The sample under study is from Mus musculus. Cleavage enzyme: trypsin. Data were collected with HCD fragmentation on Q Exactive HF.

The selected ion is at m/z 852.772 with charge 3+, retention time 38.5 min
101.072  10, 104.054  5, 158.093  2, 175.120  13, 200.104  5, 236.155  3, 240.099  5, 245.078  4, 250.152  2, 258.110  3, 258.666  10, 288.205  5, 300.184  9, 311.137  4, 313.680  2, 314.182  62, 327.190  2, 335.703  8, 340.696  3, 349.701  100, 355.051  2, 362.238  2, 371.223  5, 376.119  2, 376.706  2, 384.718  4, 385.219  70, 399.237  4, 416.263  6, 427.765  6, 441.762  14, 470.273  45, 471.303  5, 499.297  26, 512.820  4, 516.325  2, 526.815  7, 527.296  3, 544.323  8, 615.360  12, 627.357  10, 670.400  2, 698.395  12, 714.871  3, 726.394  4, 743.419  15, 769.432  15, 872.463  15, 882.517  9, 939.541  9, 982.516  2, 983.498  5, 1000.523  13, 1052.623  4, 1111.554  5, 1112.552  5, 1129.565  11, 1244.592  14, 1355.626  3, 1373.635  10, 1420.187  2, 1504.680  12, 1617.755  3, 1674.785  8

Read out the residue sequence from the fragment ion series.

Precursor at m/z 852.772 and 3+, hence neutral mass 2555.294 Da.

y series from the C-terminal end, starting value H2O + H+ (19.018):
y1 175.120: +156.102 = R
y2 288.205: +113.085 = L/I
y3 416.263: +128.058 = Q
y4 544.323: +128.060 = Q
y5 615.360: +71.037 = A
y6 743.419: +128.059 = Q
y7 872.463: +129.044 = E
y8 1000.523: +128.060 = Q
y9 1129.565: +129.042 = E
y10 1244.592: +115.027 = D
y11 1373.635: +129.043 = E
y12 1504.680: +131.045 = M
y13 1617.755: +113.075 = L/I
y14 1674.785: +57.030 = G
Whole peptide (MH+) minus the last y ion: 881.52 = a gap, left open

b ladder (N-terminus first), start = proton (1.007):
b1 362.238: +361.231 = G with the terminal +304.21
b2 499.297: +137.059 = H
b3 627.357: +128.060 = Q
b4 698.395: +71.038 = A
b5 769.432: +71.037 = A
b6 882.517: +113.085 = L/I
b7 939.541: +57.024 = G
b8 1052.623: +113.082 = L/I

The peptide (tmtpro)-GHQAALGLMEDEQEQAQQLR is the match, with a theoretical mass of 2555.272 Da. Note that the steps do not separate L from I.

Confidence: very strong
Fragment annotation: 101.072 [Q immonium], 104.054 [M immonium], 158.093 [y1-NH3+], 175.120 [y1+], 200.104 [int(QA)], 240.099 [int(EQ-H2O)], 245.078 [int(ED)], 250.152 [b2++], 258.110 [int(EQ)], 288.205 [y2+], 314.182 [b3++], 340.696 [b4-H2O++], 349.701 [b4++], 362.238 [b1+], 376.119 [int(MED)], 376.706 [b5-NH3++], 385.219 [b5++], 399.237 [y3-NH3+], 416.263 [y3+], 441.762 [b6++], 470.273 [b7++], 471.303 [a2+], 499.297 [b2+], 526.815 [b8++], 527.296 [y4-NH3+], 544.323 [y4+], 615.360 [y5+], 627.357 [b3+], 670.400 [a4+], 698.395 [b4+], 726.394 [y6-NH3+], 743.419 [y6+], 769.432 [b5+], 872.463 [y7+], 882.517 [b6+], 939.541 [b7+], 982.516 [y8-H2O+], 983.498 [y8-NH3+], 1000.523 [y8+], 1052.623 [b8+], 1111.554 [y9-H2O+], 1112.552 [y9-H2O+ 13C], 1129.565 [y9+], 1244.592 [y10+], 1355.626 [y11-H2O+], 1373.635 [y11+], 1504.680 [y12+], 1617.755 [y13+], 1674.785 [y14+]